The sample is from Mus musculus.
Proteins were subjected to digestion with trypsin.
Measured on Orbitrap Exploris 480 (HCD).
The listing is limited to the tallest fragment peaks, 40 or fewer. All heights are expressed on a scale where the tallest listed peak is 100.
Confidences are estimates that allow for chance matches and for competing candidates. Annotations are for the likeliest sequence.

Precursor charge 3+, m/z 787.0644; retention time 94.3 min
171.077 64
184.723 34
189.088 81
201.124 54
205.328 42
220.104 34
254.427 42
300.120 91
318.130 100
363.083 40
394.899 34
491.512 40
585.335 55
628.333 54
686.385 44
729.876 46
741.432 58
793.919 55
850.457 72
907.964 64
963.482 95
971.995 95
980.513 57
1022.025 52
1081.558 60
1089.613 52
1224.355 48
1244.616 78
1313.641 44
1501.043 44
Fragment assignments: 171.077 -> b2-18 | 189.088 -> b2 | 201.124 -> int SI | 300.120 -> b3-18 | 318.130 -> b3 | 729.876 -> y12^2 | 793.919 -> y13^2 | 850.457 -> y14^2 | 907.964 -> y15^2 | 963.482 -> y16-17^2 | 971.995 -> y16^2
Leading candidate: TSEVQDLQDEVQRESINLQK
Est. probability: 90%
Alternatives: none close
Modified residues: none
Molecular formula: C97H163N29O39
Calculated mass: 2358.1663 Da
Error: +2.1 ppm
Measured neutral mass: 2358.171 Da
Residues whose order the peaks leave open: T1-S2, D9-K20